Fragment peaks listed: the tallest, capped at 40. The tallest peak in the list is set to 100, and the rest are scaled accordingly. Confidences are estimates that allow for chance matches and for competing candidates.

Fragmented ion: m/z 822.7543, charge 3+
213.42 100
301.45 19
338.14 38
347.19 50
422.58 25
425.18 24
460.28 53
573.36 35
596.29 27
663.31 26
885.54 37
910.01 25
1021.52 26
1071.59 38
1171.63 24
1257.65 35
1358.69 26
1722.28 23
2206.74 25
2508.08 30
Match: AEHSAGKPTAGTTDAGEAAK[+42.0106]ILAEK (very likely)
Modified residues: acetylation on K20
Chemical formula: C104H172N30O39
Calculated mass: 2465.2398 Da
Protein match: MAP7 domain-containing protein 2 (Map7d2, A2AG50)
Residues: 432-456
Protein's organism: Mus musculus
Residues the ladder does not order: A1-H3, A5-T12, D14-A15, G16-E17, A18-K20, A23-K25
What each peak is: {"338.14": "b3", "347.19": "y3", "425.18": "b4", "460.28": "y4", "573.36": "y5", "596.29": "b13-18^2+", "663.31": "b7-18", "885.54": "y8", "1071.59": "y10", "1257.65": "y12", "1358.69": "y13"}

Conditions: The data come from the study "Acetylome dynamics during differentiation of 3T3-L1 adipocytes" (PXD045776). The sample under study is from Mus musculus. Recorded for this sample: strain: 3T3-L1; material: differentiating adipocyte cells; extract: acetyl-lysine peptide immunoaffinity enrichment. The digestion used trypsin. Mass spectrometer used: Q Exactive HF.